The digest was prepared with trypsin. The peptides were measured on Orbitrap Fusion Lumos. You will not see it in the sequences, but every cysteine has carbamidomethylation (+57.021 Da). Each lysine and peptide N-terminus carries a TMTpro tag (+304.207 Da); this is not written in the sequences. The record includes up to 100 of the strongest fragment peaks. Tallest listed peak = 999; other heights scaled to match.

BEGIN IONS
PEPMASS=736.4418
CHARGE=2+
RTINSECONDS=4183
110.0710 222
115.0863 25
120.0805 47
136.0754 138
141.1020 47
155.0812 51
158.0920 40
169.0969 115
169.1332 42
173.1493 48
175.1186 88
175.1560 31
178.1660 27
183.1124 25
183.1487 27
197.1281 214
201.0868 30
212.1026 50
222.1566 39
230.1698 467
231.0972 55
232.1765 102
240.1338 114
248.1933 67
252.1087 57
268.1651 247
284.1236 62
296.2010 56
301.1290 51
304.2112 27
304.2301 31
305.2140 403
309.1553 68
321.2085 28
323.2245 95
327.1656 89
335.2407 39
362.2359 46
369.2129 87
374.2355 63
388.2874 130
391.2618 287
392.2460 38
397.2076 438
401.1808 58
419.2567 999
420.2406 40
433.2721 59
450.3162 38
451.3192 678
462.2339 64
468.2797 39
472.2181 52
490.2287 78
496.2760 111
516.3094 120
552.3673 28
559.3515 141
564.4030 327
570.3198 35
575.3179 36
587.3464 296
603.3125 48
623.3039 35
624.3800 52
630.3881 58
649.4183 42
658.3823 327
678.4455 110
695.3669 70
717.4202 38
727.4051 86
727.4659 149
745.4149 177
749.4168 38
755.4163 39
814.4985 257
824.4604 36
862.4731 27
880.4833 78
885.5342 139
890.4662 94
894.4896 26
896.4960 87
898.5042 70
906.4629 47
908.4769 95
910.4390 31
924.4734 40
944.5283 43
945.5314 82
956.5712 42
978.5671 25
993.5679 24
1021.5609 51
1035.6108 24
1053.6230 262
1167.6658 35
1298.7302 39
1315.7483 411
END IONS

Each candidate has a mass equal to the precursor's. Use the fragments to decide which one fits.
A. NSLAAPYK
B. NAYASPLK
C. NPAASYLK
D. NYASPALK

Final answer: C, NPAASYLK. Looking at matched b and y ions, we get 4 for A, 6 for B, 14 for C and 6 for D.

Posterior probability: 0.99
Identified fragments:
ion	m/z
imm(Y)	136.0754
internal PA-CO	141.1020
internal PA	169.0969
internal PAA	240.1338
tag ion	305.2140
internal PAAS	327.1656
a1+	391.2618
b1+	419.2567
y1+	451.3192
internal PAASY	490.2287
b2+	516.3094
a3+	559.3515
y2+	564.4030
b3-NH3+	570.3198
b3+	587.3464
internal PAASYL	603.3125
a4+	630.3881
b4+	658.3823
a5+	717.4202
b5-H2O+	727.4051
y3+	727.4659
b5+	745.4149
y4+	814.4985
a6+	880.4833
y5+	885.5342
b6-H2O+	890.4662
b6+	908.4769
y6+	956.5712
a7+	993.5679
b7+	1021.5609
y7-H2O+	1035.6108
y7+	1053.6230